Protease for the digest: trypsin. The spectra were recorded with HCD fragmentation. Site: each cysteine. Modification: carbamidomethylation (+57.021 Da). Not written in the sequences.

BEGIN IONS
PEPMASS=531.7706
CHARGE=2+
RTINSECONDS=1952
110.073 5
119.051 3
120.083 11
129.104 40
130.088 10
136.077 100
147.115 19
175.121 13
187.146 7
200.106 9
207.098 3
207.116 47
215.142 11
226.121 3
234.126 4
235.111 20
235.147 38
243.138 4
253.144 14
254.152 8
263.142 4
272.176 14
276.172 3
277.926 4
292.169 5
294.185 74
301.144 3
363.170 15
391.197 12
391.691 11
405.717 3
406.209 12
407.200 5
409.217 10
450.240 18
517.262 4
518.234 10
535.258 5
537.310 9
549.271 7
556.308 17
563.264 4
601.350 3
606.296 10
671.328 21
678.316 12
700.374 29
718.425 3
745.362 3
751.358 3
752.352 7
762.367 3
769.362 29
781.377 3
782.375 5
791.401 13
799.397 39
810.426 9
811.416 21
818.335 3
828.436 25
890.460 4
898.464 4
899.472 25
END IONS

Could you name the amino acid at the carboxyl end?
K (lysine).

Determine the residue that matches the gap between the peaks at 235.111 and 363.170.
The observed gap, 128.059, agrees with the residue mass of glutamine (Q), 128.059.

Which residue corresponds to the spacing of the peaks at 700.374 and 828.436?
With a residue mass of 128.059, glutamine (Q) matches the gap of 128.062.

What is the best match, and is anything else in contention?
YAQYKN[Deamidated]FK
Posterior probability: 0.99
Next best: none

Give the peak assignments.
120.08 -> F immonium | 129.10 -> y1-H2O | 130.09 -> y1-NH3 | 136.08 -> Y immonium | 147.12 -> y1 | 200.11 -> int. AQ | 207.12 -> a2 | 235.11 -> b2 | 276.17 -> y2-H2O | 292.17 -> int. YK | 294.19 -> y2 | 363.17 -> b3 | 406.21 -> y6-NH3++ | 407.20 -> int. YKN[Deamidated] | 409.22 -> y3 | 450.24 -> y7++ | 535.26 -> int. QYKN[Deamidated] | 537.31 -> y4 | 700.37 -> y5 | 769.36 -> b6 | 811.42 -> y6-NH3 | 828.44 -> y6 | 899.47 -> y7

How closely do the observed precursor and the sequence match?
We calculate m/z 531.7664, so the error is +7.9 ppm.

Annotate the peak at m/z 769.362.
mz=769.362; ion=b6; description=the first 6 residues (YAQYKN), charge 1+

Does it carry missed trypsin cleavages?
1 altogether: after K5.